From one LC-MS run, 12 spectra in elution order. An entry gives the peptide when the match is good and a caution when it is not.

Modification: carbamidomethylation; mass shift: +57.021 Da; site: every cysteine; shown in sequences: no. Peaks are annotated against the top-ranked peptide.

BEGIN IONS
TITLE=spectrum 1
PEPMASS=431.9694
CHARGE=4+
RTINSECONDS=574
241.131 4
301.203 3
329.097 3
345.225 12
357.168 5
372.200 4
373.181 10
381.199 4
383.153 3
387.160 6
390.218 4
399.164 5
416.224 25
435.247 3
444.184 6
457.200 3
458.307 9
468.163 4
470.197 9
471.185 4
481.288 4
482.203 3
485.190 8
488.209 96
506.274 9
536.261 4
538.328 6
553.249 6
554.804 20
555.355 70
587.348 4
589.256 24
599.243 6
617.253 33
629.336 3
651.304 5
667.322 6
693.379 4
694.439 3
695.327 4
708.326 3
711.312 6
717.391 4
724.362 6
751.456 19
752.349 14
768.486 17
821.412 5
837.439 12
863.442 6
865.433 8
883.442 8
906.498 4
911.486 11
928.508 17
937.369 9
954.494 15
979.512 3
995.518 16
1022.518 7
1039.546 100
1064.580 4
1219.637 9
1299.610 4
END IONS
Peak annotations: y3+ +GIR = 345.225, y4+ +L = 458.307, y5+ +P = 555.355, y7+ +GR = 768.486, y8+ +C = 928.508, y9++ +T[-18.0106] = 506.274, y10++ +P = 554.804, b3+ +TRD = 373.181, b4+ +D = 488.209, b5+ +E = 617.253, y5-NH3+ = 538.328, y6-NH3+ = 694.439, y7-NH3+ = 751.456, y8-NH3+ = 911.486, y11-H2O+ = 1219.637, b2-NH3+ = 241.131, b4-H2O+ = 470.197, b4-NH3+ = 471.185, b5-H2O+ = 599.243, a5+ = 589.256, internal-RDD = 387.160, internal-PT[-18.0106]CGRP = 651.304
Leading candidate: TRDDEPT[-18.0106]CGRPLGIR
Confidence: fairly confident
Calculated mass: 1723.8424 Da
From protein: Adipocyte plasma membrane-associated protein (Apmap, Q9D7N9)
Protein's organism: Mus musculus
Measured neutral mass: 1723.848 Da

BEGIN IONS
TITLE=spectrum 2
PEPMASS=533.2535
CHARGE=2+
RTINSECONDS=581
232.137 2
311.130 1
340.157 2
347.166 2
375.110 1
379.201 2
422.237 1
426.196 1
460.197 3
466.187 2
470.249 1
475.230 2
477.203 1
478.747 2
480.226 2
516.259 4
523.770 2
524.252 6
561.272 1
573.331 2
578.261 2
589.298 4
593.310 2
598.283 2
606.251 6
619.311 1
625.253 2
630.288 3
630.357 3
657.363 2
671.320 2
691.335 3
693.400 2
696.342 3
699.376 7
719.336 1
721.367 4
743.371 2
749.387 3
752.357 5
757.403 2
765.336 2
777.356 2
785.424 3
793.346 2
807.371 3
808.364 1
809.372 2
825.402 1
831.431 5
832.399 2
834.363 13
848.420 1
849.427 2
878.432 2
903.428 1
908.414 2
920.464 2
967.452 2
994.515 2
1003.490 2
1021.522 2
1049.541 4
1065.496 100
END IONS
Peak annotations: y2+ +GR = 232.137, y3+ +D = 347.166, y5+ +EI = 589.298, y6+ +Y = 752.357, b3+ +[+27.9949]-REY = 477.203, b4+ +E = 606.251, b5+ +I = 719.336, b6+ +D = 834.363, prec-H2O++ = 524.252, prec+ = 1065.496
Leading candidate: [+27.9949]-REYEIDGR
Confidence: tentative
Measured neutral mass: 1064.492 Da

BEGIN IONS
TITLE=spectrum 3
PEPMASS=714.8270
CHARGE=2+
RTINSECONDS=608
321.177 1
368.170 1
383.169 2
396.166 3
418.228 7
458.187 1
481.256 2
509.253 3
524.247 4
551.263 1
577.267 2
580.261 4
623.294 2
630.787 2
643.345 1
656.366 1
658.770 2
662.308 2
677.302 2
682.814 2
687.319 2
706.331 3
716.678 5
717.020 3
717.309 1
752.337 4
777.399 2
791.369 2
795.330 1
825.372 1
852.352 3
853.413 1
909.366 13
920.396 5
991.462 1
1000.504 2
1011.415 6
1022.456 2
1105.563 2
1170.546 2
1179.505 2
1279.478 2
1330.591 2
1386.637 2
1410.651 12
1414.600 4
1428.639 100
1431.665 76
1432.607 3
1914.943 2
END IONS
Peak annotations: y3+ +SSK = 321.177, y4+ +P = 418.228, y7+ +SGD = 677.302, y9+ +NE = 920.396, y11+ +HL = 1170.546, b3+ +[-18.0106]-EFH = 396.166, b4+ +L = 509.253, b5+ +N = 623.294, b6+ +E = 752.337, b9+ +SGD = 1011.415, y11-NH3++ = 577.267, a3+ = 368.170, a4+ = 481.256, prec+ = 1428.639
Leading candidate: [-18.0106]-EFHLNESGDPSSK
Confidence: doubtful
Measured neutral mass: 1427.639 Da

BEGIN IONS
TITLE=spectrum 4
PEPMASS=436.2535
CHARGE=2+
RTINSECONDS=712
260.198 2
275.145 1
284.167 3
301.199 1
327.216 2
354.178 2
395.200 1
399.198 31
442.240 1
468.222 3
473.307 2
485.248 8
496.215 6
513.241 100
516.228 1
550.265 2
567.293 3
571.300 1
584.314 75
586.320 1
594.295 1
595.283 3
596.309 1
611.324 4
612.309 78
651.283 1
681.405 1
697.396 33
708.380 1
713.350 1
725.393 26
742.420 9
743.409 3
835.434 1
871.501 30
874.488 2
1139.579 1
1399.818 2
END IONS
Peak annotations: y2+ +LK = 260.198, y4+ +NV = 473.307, b3+ +[+27.9949]-RVD = 399.198, b4+ +N = 513.241, b5+ +V = 612.309, b6+ +L = 725.393, b4-NH3+ = 496.215, b5-H2O+ = 594.295, b5-NH3+ = 595.283, a4+ = 485.248, a5+ = 584.314, a6+ = 697.396, prec+ = 871.501
Leading candidate: [+27.9949]-RVDNVLK
Confidence: leaning
Measured neutral mass: 870.492 Da

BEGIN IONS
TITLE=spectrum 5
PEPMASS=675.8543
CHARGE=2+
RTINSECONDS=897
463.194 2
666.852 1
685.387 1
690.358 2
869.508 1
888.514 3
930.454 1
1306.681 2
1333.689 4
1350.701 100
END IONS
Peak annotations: y8+ = 888.514, b3+ +[+27.9949]-YRD = 463.194, prec-H2O++ = 666.852, prec+ = 1350.701
Leading candidate: [+27.9949]-YRDPTTVTTLR
Confidence: doubtful
Measured neutral mass: 1349.694 Da

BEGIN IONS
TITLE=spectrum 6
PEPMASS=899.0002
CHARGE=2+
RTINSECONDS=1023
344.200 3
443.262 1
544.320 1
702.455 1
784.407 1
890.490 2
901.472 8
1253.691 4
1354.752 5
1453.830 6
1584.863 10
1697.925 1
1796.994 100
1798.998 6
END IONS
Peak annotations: -
Leading candidate: no peptide assigned
Measured neutral mass: 1795.986 Da

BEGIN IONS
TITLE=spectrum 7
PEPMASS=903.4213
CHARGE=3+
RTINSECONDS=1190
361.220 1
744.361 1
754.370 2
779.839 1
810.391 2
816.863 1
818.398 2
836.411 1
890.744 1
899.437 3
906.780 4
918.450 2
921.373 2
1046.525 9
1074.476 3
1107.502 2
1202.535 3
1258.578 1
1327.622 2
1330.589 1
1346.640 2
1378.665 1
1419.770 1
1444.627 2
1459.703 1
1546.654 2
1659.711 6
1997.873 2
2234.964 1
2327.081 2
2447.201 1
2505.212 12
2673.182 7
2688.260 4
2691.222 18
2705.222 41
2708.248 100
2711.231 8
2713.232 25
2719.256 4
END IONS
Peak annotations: y3+ +VSR = 361.220, y10+ = 1074.476, y11+ +Q = 1202.535, y12+ +Q = 1330.589, y13+ +N = 1444.627, y14++ +N = 779.839, y20++ = 1107.502, y21+ +L = 2327.081, b12+ = 1378.665, b20+ = 2234.964, b23-H2O++ = 1258.578, prec+ = 2708.248
Leading candidate: FSFLSKPVDENNQQD[-18.0106]GEDDSLVSR
Confidence: doubtful
Alternative assignments: FSFLSKPVDENNQQDGEDD[-18.0106]SLVSR [doubtful]; FSFLSKPVDENNQQDGED[-18.0106]DSLVSR [doubtful]; FSFLSKPVDENNQQDGEDDS[-18.0106]LVSR [doubtful]
Measured neutral mass: 2707.242 Da

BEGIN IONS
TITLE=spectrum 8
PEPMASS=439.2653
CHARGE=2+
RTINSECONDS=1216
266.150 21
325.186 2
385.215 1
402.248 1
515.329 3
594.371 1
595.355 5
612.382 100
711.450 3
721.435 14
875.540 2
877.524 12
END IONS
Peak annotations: y5+ = 515.329, y6+ +P = 612.382, b3+ +VPS[-18.0106] = 266.150, y6-NH3+ = 595.355, prec+ = 877.524
Leading candidate: VPS[-18.0106]PGLLGR
Confidence: tentative
Measured neutral mass: 876.516 Da

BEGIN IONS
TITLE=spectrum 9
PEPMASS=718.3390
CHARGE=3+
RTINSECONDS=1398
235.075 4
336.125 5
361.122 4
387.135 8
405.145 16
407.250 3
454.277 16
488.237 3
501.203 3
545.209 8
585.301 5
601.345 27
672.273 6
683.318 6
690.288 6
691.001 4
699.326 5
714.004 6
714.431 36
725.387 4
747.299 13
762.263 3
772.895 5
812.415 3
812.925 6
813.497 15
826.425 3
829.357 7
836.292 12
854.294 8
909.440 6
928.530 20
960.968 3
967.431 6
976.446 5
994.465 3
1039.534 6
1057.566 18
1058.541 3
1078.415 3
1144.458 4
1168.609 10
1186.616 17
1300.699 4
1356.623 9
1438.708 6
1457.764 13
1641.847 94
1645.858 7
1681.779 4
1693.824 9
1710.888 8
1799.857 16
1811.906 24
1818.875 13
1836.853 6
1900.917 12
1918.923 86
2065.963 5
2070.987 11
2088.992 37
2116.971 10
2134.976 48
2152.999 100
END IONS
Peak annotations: y4+ = 454.277, y5+ +F = 601.345, y6+ +L = 714.431, y7+ +V = 813.497, y7++ = 407.250, y8+ +D = 928.530, y9+ +E = 1057.566, y10+ +E = 1186.616, y13+ +TGL = 1457.764, y14++ +S = 772.895, y16++ +CP[+15.9949] = 909.440, y17+ +T = 1918.923, y18+ +M[+15.9949] = 2065.963, b2+ +SM[+15.9949] = 235.075, b3+ +T = 336.125, b8+ = 854.294, y10-H2O+ = 1168.609, y10-NH3++ = 585.301, y16-H2O+ = 1799.857, y17-H2O+ = 1900.917, b8-H2O+ = 836.292, b10-H2O+ = 1078.415, prec+ = 2152.999
Leading candidate: SM[+15.9949]TCP[+15.9949]STGLEEDVLFHIGK
Confidence: fairly confident
Calculated mass: 2151.9817 Da
From protein: 2-oxoglutarate dehydrogenase complex component E1 (Ogdh, Q60597)
Protein's organism: Mus musculus
Measured neutral mass: 2151.995 Da

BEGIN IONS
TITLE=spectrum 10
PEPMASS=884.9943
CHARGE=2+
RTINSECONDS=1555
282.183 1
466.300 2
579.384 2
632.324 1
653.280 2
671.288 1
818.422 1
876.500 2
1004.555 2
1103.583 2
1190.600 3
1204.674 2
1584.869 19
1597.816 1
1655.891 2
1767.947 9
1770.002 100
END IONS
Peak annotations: y5+ = 632.324, y7+ +SV = 818.422, y11+ = 1190.600, y15+ = 1584.869, y16+ +A = 1655.891, b3+ +IAP = 282.183, b5+ +AL = 466.300, b6+ +I = 579.384
Leading candidate: IAPALISS[+27.9949]GISVVEQEK
Confidence: doubtful
Alternative assignments: IAPALIS[+27.9949]SGISVVEQEK [doubtful]
Measured neutral mass: 1767.974 Da

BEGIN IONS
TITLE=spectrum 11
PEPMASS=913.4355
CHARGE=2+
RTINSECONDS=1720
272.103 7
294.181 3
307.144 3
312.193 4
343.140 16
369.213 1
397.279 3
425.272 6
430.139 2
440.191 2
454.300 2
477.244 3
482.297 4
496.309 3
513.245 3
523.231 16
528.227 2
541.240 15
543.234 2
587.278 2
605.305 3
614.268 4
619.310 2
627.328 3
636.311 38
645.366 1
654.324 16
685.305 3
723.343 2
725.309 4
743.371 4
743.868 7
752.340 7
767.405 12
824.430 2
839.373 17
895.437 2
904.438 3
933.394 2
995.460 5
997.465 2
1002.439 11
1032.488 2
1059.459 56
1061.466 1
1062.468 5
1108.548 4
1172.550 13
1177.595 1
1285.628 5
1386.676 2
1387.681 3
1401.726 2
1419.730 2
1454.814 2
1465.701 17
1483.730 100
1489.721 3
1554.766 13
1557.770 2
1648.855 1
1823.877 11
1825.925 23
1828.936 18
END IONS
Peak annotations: y2+ +CK = 307.144, y4+ +GL = 477.244, y5+ +Q = 605.305, y6+ +M[+15.9949] = 752.340, y7+ +S = 839.373, y8+ +Y = 1002.439, y9+ +G = 1059.459, y10+ +I = 1172.550, y11+ +L = 1285.628, y12+ +T = 1386.676, y13+ +P = 1483.730, y14+ +A = 1554.766, b2+ +[+27.9949]-GW = 272.103, b3+ +A = 343.140, b4+ +P = 440.191, b5+ +T = 541.240, b6+ +L = 654.324, b7+ +I = 767.405, b8+ +G = 824.430, y9-CH4SO+ = 995.460, y10-CH4SO+ = 1108.548, y13-CH4SO+ = 1419.730, b5-H2O+ = 523.231, b6-H2O+ = 636.311, a5+ = 513.245, internal-PTL-H2O = 294.181, internal-PTL = 312.193, internal-PTLIG = 482.297, y12+ M+1 = 1387.681
Leading candidate: [+27.9949]-GWAPTLIGYSM[+15.9949]QGLCK
Confidence: fairly confident
Calculated mass: 1824.8539 Da
From protein: Solute carrier family 25 member 3 (Slc25a3, Q8VEM8)
Protein's organism: Mus musculus
Measured neutral mass: 1824.856 Da

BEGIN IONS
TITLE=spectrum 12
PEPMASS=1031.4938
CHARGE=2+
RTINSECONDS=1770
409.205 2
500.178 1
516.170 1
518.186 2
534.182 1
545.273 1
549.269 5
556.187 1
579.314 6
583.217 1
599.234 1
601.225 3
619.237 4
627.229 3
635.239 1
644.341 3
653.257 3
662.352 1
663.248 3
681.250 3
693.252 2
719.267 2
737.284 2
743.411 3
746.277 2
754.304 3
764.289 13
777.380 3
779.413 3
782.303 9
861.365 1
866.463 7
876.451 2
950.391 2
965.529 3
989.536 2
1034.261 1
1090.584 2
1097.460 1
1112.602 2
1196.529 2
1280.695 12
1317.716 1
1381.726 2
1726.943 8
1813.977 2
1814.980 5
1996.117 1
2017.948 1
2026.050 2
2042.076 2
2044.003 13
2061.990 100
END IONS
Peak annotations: y3+ +DFK = 409.205, y5+ +GI = 579.314, y8+ +STV = 866.463, y9+ +V = 965.529, y10+ +F = 1112.602, y12+ +PA = 1280.695, y13+ +T = 1381.726, b5+ = 534.182, b6+ +F = 681.250, b7+ +T = 782.303, b9+ +PA = 950.391, b10+ +F = 1097.460, b11+ +V = 1196.529, b5-H2O+ = 516.170, b6-H2O+ = 663.248, b7-H2O+ = 764.289, a6+ = 653.257, a7+ = 754.304, prec+ = 2061.990
Leading candidate: YAD[-18.0106]DSFTPAFVSTVGIDFK
Confidence: doubtful
Alternative assignments: YADD[-18.0106]SFTPAFVSTVGIDFK [doubtful]; YADDS[-18.0106]FTPAFVSTVGIDFK [doubtful]
Measured neutral mass: 2060.973 Da

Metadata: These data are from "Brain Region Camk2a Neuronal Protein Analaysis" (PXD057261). Organism of origin: Mus musculus. Camk2a+ excitatory neurons in mice were labelled in vivo with a cell-type-specific BONCAT tool (mutant PheRS expressed under Camk2a-Cre), brain regions were dissected, and labelled nascent proteins were enriched and analysed by LC-MS. These runs compare cortex from a BONCAT transgenic mouse with a wild-type background control to identify labelled neuronal proteins. Conditions of this sample: extract: BONCAT-labelled protein enrichment (DBCO beads). The enzyme used for digestion was trypsin. The measurements were made on timsTOF Pro.